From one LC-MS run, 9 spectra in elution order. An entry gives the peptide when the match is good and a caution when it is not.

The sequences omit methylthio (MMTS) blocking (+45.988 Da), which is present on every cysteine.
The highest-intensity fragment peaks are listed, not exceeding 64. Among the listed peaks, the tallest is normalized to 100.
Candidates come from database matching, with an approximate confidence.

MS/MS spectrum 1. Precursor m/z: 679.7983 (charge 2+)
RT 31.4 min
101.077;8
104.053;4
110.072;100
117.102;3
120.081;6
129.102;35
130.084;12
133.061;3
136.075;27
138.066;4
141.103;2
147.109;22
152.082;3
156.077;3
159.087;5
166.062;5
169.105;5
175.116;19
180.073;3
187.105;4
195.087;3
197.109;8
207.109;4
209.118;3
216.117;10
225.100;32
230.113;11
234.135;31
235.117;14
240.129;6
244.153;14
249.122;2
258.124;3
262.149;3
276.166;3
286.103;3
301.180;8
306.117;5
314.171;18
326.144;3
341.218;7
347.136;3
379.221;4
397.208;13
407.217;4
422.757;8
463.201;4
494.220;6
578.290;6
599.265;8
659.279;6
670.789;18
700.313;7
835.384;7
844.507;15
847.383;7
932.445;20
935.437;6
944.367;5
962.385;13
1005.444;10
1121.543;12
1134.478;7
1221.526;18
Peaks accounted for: no ion series assigned
Peptide candidates: none found

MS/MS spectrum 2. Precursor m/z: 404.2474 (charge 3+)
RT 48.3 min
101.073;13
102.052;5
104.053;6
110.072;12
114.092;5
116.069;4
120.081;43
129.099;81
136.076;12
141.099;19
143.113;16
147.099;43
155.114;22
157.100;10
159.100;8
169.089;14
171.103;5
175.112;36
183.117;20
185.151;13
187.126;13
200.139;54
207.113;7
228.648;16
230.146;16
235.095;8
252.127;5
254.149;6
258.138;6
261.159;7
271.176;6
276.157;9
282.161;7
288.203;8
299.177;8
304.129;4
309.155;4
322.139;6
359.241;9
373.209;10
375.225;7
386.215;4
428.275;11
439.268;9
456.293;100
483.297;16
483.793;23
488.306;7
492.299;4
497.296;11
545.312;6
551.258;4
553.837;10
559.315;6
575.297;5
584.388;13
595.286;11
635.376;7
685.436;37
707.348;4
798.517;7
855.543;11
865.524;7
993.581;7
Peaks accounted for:
228.648 → y4++
271.176 → y2-NH3
288.203 → y2
359.241 → y3
439.268 → y4-NH3
456.293 → y4
Peptide candidates:
1) LVSERGLPALR 0.40
2) none of these 0.60

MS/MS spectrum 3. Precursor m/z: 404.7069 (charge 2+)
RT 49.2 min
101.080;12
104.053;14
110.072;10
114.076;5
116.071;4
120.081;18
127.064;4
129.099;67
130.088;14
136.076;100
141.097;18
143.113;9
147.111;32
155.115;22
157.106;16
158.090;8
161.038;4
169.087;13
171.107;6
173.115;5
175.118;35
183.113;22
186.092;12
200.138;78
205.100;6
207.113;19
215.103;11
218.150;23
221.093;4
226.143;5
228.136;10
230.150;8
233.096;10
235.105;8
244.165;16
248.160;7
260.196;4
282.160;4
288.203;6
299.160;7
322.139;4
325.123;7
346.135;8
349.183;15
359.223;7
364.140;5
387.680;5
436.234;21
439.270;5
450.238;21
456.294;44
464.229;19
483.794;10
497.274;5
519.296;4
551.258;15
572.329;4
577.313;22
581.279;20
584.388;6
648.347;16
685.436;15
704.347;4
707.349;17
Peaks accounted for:
104.053 → imm M
130.088 → y1-NH3
147.111 → y1
200.138 → a2
218.150 → y2
228.136 → b2
450.238 → y4
581.279 → y5
Peptide candidates:
1) NLMTMAK 0.60
2) none of these 0.40

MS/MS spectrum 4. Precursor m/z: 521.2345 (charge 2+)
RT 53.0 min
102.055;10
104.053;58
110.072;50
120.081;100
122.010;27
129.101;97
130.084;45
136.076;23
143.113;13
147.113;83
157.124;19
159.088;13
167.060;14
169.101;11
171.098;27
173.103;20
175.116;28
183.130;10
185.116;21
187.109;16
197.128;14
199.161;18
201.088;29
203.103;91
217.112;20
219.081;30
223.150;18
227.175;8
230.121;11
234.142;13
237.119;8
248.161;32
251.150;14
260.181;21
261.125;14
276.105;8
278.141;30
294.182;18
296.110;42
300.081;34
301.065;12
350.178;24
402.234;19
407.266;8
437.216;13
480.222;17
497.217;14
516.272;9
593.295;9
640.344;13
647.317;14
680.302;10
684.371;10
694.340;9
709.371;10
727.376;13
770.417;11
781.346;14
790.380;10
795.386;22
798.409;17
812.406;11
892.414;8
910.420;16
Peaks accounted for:
104.053 → imm M
129.101 → y1-H2O
147.113 → y1
219.081 → a2
261.125 → y2-NH3
480.222 → y4
593.295 → y5
694.340 → y6
795.386 → y7
892.414 → y8-H2O
910.420 → y8
Peptide candidates:
1) MDTTLSDMK 0.95
Modifications: none; Precursor error: +2.5 ppm; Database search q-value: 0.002; Protein match: Cytosolic phospholipase A2 (PLA2G4A, P49147); Protein's organism: Gallus gallus; Residues the ladder does not order: S6-M8

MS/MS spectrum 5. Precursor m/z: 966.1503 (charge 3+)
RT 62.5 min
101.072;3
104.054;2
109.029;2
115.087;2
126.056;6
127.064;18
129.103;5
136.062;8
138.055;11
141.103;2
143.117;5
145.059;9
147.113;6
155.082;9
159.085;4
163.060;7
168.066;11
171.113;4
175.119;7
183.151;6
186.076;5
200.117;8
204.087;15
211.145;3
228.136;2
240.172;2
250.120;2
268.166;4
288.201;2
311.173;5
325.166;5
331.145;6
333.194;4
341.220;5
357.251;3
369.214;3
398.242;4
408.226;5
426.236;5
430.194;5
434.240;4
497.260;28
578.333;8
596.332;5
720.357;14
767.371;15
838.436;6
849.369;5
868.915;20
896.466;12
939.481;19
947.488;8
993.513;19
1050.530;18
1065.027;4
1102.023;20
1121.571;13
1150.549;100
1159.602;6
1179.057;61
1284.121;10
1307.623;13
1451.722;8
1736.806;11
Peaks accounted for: no ion series assigned
Peptide candidates: no confident match

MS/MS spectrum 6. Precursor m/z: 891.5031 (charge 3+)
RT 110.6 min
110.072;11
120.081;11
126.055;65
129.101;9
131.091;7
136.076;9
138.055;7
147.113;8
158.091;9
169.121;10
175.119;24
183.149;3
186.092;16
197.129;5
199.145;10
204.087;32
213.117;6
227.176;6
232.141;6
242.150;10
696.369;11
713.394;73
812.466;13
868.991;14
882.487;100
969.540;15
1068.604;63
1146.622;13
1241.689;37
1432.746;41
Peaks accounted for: no ion series assigned
Peptide candidates: unidentified

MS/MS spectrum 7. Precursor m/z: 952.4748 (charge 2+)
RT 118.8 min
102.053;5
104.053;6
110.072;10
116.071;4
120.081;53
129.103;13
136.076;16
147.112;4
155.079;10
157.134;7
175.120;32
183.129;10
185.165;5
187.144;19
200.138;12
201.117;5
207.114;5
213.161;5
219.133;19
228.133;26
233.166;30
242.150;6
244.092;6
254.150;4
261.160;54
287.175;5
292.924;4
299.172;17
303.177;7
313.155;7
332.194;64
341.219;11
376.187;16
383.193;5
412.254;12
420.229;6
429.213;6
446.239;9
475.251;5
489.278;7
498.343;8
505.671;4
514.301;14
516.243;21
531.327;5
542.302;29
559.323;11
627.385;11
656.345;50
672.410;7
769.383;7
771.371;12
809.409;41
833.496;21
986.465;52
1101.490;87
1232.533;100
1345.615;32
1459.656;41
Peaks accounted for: no ion series assigned
Peptide candidates: unassigned

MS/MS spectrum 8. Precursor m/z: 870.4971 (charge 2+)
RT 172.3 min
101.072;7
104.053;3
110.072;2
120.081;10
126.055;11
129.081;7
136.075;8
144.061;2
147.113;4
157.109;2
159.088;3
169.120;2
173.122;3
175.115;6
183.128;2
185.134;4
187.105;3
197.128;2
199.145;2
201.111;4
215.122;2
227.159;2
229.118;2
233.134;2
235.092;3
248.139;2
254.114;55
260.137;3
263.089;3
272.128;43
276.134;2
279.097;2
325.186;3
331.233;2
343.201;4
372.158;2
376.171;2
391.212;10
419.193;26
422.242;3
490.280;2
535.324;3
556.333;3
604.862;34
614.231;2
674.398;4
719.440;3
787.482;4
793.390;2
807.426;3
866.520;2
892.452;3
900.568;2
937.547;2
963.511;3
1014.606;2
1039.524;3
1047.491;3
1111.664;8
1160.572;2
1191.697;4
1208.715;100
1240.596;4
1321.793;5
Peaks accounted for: no ion series assigned
Peptide candidates: unknown

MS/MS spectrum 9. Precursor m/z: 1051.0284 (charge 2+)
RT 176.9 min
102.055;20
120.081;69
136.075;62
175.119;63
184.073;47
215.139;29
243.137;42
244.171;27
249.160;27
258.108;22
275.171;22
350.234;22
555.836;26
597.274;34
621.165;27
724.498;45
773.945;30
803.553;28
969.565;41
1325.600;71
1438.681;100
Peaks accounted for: no ion series assigned
Peptide candidates: no confident match

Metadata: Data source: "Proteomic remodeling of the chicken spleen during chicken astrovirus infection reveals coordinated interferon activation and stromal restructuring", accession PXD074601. This one is from Gallus gallus. Protease for the digest: trypsin. The instrument was Q Exactive.